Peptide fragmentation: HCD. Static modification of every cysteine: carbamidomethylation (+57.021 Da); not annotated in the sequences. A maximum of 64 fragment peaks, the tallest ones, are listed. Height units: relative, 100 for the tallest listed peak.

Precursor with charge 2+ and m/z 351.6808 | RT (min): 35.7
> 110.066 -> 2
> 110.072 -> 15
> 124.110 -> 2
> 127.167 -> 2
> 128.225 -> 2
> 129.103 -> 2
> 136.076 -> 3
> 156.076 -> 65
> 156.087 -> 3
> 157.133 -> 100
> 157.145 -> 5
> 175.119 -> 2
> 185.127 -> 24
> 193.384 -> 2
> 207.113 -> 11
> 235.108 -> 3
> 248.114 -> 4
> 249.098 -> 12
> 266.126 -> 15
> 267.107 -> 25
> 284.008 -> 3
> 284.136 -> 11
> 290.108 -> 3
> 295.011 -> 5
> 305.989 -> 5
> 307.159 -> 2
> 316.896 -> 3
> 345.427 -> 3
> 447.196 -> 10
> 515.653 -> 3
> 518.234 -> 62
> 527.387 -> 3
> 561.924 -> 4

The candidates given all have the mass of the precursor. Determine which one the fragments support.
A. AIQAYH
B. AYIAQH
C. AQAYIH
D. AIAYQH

D (AIAYQH). How many b and y ions does each candidate match? 3 for A, 3 for B, 1 for C and 5 for D.

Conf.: good, 90%
Matched peaks: 157.133 is a_2; 156.076 is y_1; 518.234 is y_4; 267.107 is y_2-NH3; 185.127 is b_2; 110.072 is Imm-H; 266.126 is y_2-H2O; 207.113 is internal-AY-CO; 284.136 is y_2; 447.196 is y_3; 136.076 is Imm-Y; 235.108 is internal-AY